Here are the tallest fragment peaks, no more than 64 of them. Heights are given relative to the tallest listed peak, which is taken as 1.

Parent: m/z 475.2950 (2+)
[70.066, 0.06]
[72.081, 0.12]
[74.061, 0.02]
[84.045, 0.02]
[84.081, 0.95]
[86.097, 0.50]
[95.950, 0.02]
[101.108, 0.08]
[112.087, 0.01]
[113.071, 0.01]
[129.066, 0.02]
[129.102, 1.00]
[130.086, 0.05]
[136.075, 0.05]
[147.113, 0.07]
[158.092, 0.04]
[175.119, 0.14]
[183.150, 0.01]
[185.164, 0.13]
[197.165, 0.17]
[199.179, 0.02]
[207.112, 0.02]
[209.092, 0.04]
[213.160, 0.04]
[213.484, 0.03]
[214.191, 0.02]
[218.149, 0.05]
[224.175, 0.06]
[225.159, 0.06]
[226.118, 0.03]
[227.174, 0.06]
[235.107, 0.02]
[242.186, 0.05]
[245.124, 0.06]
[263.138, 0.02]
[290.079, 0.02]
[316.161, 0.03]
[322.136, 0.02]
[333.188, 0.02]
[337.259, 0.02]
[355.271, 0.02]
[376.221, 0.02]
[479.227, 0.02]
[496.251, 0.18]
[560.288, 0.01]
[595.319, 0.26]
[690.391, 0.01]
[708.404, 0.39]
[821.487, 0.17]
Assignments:
175.119  y1
333.188  y3
496.251  y4
595.319  y5
708.404  y6
821.487  y7
242.186  b2
355.271  b3
158.092  y1-NH3
245.124  y2-NH3
316.161  y3-NH3
479.227  y4-NH3
690.391  y6-H2O
224.175  b2-H2O
225.159  b2-NH3
337.259  b3-H2O
101.108  a1
214.191  a2
185.164  internal LV-CO
199.179  internal IL-CO
207.112  internal YA-CO
213.160  internal LV
227.174  internal IL
235.107  internal YA
263.138  internal VY
376.221  internal LVY
72.081  V immonium
84.081  K-NH3 immonium
86.097  L/I immonium
112.087  R-NH3 immonium
136.075  Y immonium
Call: KILVYASR
How sure: moderate
Other possibilities: KLLVYASR (very low)
Leucine and isoleucine cannot be told apart here.

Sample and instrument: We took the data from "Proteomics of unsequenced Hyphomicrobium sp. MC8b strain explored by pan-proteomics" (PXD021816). Sample source (organism): Hyphomicrobium sp. MC8b. Recorded for this sample: strain: MC8b; material: cells; medium: mineral minimal medium; time: exponential phase; genome: PRJEB40967. The digestion used trypsin. Instrument for these spectra: Q Exactive HF.